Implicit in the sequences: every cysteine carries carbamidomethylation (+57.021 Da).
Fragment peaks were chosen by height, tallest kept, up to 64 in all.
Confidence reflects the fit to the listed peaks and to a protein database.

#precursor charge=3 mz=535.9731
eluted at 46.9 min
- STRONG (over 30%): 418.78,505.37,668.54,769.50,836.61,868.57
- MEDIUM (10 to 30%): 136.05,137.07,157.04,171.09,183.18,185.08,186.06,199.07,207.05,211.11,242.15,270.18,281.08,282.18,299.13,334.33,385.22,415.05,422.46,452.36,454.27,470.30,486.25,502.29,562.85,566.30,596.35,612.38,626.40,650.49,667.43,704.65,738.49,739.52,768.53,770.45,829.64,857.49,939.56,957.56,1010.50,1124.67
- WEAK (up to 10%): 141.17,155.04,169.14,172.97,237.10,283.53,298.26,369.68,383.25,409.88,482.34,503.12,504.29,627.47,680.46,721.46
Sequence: TPALVNAAVTYSK(+8)PR(+10) 99%
Modifications: a heavy SILAC label on K13 and a heavy SILAC label on R15
Formula: C59[13C]12H118N14[15N]6O21
Calculated mass: 1604.9005 Da
Precursor mass error: -1.9 ppm
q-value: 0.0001
Taxon: Homo sapiens
Neutral mass: 1604.897 Da
Peak identities: {"y1": 185.08, "y2": 282.18, "y4": 505.37, "y5": 668.54, "y6": 769.50, "y6++": 385.22, "y7": 868.57, "y8": 939.56, "y10": 1124.67, "y10++": 562.85, "y11++": 612.38, "y13++": 704.65, "b2": 199.07, "b3": 270.18, "b4": 383.25, "b5": 482.34, "b6": 596.35, "b7": 667.43, "b7++": 334.33, "b8": 738.49, "b9++": 418.78, "a2": 171.09, "a3": 242.15, "imm(Y)": 136.05, "y6 13C": 770.45}

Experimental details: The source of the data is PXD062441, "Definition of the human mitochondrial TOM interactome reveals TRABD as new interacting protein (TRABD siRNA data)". Species: Homo sapiens. Sample conditions: strain: HEK293 Flp-In T-REx; material: whole cell lysate; medium: SILAC DMEM high glucose with 10% dialyzed FBS; time: 72 h after siRNA transfection; silac mix: TRABD siRNA versus non-targeting siRNA. The protease here was trypsin. Data were collected with HCD fragmentation on Orbitrap Ascend. Expect fragment mass errors of up to 0.5 m/z.